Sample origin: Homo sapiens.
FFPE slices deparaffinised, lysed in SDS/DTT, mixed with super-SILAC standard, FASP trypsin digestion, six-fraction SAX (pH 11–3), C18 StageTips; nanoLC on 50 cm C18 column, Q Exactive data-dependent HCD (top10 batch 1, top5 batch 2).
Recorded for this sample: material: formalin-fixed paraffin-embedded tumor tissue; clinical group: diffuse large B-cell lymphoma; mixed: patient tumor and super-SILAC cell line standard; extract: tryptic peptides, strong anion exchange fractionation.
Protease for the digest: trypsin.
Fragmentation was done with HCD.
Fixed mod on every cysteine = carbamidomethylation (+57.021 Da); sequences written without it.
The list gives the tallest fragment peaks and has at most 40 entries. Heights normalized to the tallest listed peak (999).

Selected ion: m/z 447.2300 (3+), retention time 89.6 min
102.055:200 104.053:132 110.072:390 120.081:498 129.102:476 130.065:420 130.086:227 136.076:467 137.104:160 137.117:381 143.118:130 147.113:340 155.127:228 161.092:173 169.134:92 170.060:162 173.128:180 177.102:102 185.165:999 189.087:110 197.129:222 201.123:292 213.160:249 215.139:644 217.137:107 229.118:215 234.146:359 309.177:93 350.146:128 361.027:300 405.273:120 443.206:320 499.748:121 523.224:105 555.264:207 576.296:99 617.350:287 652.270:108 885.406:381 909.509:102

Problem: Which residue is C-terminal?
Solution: Lysine, symbol K.

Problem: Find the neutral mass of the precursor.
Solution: 1338.668 Da, calculated as (m/z − 1.00728) × 3.

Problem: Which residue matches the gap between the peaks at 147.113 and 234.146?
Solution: gap=87.033; residue=serine (S); residue mass=87.032

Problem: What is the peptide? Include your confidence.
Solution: LVEIN[Deamidated]GHNVESK, 90%

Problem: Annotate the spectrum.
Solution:
ion	m/z
imm E	102.055
imm H	110.072
y1-H2O	129.102
y1-NH3	130.086
y1	147.113
a2	185.165
b2	213.160
y2	234.146
y8^2+	443.206
y9^2+	499.748
y10-H2O^2+	555.264
y5	576.296
y8	885.406

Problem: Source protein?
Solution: Unconventional myosin-XVIIIa (MYO18A, Q92614), residues 276 to 287.

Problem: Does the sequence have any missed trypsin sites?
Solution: No.